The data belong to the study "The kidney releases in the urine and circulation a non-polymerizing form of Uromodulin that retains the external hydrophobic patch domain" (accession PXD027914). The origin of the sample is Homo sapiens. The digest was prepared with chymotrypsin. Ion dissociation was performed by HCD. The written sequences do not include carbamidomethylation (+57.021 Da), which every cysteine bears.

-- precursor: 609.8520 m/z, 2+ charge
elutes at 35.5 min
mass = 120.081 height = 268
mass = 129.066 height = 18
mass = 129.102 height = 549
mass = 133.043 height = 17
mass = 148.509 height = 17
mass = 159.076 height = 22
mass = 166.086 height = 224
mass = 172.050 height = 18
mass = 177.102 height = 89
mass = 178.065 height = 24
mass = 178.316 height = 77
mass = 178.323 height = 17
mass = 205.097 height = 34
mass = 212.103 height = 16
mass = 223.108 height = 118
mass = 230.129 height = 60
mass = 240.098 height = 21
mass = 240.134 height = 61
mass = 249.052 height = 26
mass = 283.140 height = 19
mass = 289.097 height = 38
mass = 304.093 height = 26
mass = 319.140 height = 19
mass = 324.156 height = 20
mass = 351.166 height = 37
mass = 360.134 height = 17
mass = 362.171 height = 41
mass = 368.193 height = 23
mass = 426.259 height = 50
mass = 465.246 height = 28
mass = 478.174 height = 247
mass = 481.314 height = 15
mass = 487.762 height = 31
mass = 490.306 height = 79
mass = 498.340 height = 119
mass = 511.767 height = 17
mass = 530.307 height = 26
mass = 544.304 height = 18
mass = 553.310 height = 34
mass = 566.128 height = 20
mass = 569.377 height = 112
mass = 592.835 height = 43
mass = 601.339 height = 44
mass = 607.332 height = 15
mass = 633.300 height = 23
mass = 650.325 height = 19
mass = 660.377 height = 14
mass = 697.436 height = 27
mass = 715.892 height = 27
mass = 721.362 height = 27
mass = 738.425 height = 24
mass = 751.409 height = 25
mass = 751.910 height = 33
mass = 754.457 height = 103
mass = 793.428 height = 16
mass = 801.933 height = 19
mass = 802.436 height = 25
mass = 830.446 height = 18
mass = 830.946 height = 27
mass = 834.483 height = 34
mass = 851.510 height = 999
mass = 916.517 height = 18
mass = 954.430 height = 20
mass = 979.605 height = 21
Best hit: (pyro)-QQKPGQAPRLL - almost certain
PTMs: cyclisation to pyroglutamate on the N-terminus | Formula: C54H91N17O15 | Calculated monoisotopic mass: 1217.6881 Da | Matched intensity: 43% | Bond coverage: 8 of 10 | Neutral mass: 1217.689 Da
Identified fragments: {"851.510": "y8", "498.340": "y4", "569.377": "y5", "754.457": "y7", "490.306": "y9²⁺", "426.259": "y8²⁺", "601.339": "precursor-NH3²⁺", "351.166": "b3-NH3", "834.483": "y8-NH3", "487.762": "b9²⁺", "465.246": "b4", "721.362": "b7", "697.436": "y6", "633.300": "b6-NH3", "368.193": "b3", "979.605": "y9", "240.098": "b2", "650.325": "b6", "283.140": "internal PGQ", "544.304": "b10²⁺", "212.103": "a2", "481.314": "y4-NH3", "607.332": "internal PGQAPR"}